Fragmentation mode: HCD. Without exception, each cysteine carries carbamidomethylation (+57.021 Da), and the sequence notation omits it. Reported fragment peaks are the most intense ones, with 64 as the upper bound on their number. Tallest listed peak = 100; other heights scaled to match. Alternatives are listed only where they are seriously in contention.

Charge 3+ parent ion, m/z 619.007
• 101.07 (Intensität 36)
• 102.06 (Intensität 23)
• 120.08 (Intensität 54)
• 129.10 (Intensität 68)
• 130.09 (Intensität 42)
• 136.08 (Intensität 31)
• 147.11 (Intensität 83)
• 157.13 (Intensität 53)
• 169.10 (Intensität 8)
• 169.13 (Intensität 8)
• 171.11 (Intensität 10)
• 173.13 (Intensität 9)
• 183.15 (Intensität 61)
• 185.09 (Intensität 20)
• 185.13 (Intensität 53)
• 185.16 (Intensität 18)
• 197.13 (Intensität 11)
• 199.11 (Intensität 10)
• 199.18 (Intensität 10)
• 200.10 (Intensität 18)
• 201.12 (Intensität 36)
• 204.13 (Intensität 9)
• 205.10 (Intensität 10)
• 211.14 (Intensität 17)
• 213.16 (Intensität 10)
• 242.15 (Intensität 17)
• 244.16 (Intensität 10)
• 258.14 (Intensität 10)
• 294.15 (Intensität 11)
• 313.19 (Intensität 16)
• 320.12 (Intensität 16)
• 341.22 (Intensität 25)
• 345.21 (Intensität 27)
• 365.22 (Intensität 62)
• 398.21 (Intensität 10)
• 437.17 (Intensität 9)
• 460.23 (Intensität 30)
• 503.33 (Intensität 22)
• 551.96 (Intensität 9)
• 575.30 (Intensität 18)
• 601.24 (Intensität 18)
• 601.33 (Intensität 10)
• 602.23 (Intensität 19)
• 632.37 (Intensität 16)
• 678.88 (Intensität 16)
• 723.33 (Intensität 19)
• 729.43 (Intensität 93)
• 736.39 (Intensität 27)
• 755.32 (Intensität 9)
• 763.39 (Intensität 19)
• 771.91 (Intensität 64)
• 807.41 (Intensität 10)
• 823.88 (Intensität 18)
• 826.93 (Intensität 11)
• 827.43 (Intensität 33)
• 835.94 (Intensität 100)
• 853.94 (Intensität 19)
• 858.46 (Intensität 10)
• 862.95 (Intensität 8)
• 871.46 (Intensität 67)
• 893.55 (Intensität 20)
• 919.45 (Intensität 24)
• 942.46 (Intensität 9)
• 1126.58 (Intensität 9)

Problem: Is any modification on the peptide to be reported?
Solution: No, there is none to report.

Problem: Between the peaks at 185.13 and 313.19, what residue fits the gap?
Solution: Gap of 128.06 observed, consistent with residue mass 128.06 for glutamine (Q).

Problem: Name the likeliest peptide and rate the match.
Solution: IAQADRLTQEPESIRK (99%)

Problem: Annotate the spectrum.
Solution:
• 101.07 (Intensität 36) [immonium Q]
• 102.06 (Intensität 23) [immonium E]
• 120.08 (Intensität 54) [unassigned]
• 129.10 (Intensität 68) [y1-H2O]
• 130.09 (Intensität 42) [y1-NH3]
• 136.08 (Intensität 31) [unassigned]
• 147.11 (Intensität 83) [y1]
• 157.13 (Intensität 53) [a2]
• 169.10 (Intensität 8) [unassigned]
• 169.13 (Intensität 8) [unassigned]
• 171.11 (Intensität 10) [unassigned]
• 173.13 (Intensität 9) [int(SI-CO)]
• 183.15 (Intensität 61) [unassigned]
• 185.09 (Intensität 20) [unassigned]
• 185.13 (Intensität 53) [b2]
• 185.16 (Intensität 18) [unassigned]
• 197.13 (Intensität 11) [unassigned]
• 199.11 (Intensität 10) [unassigned]
• 199.18 (Intensität 10) [unassigned]
• 200.10 (Intensität 18) [int(AQ)]
• 201.12 (Intensität 36) [int(SI)]
• 204.13 (Intensität 9) [unassigned]
• 205.10 (Intensität 10) [unassigned]
• 211.14 (Intensität 17) [unassigned]
• 213.16 (Intensität 10) [unassigned]
• 242.15 (Intensität 17) [unassigned]
• 244.16 (Intensität 10) [unassigned]
• 258.14 (Intensität 10) [unassigned]
• 294.15 (Intensität 11) [unassigned]
• 313.19 (Intensität 16) [b3]
• 320.12 (Intensität 16) [unassigned]
• 341.22 (Intensität 25) [unassigned]
• 345.21 (Intensität 27) [unassigned]
• 365.22 (Intensität 62) [y6++]
• 398.21 (Intensität 10) [unassigned]
• 437.17 (Intensität 9) [unassigned]
• 460.23 (Intensität 30) [unassigned]
• 503.33 (Intensität 22) [y4]
• 551.96 (Intensität 9) [unassigned]
• 575.30 (Intensität 18) [unassigned]
• 601.24 (Intensität 18) [unassigned]
• 601.33 (Intensität 10) [unassigned]
• 602.23 (Intensität 19) [unassigned]
• 632.37 (Intensität 16) [y5]
• 678.88 (Intensität 16) [y11++]
• 723.33 (Intensität 19) [unassigned]
• 729.43 (Intensität 93) [y6]
• 736.39 (Intensität 27) [y12++]
• 755.32 (Intensität 9) [unassigned]
• 763.39 (Intensität 19) [y13-NH3++]
• 771.91 (Intensität 64) [y13++]
• 807.41 (Intensität 10) [unassigned]
• 823.88 (Intensität 18) [unassigned]
• 826.93 (Intensität 11) [y14-H2O++]
• 827.43 (Intensität 33) [y14-NH3++]
• 835.94 (Intensität 100) [y14++]
• 853.94 (Intensität 19) [unassigned]
• 858.46 (Intensität 10) [y7]
• 862.95 (Intensität 8) [y15-NH3++]
• 871.46 (Intensität 67) [y15++]
• 893.55 (Intensität 20) [unassigned]
• 919.45 (Intensität 24) [unassigned]
• 942.46 (Intensität 9) [unassigned]
• 1126.58 (Intensität 9) [b10]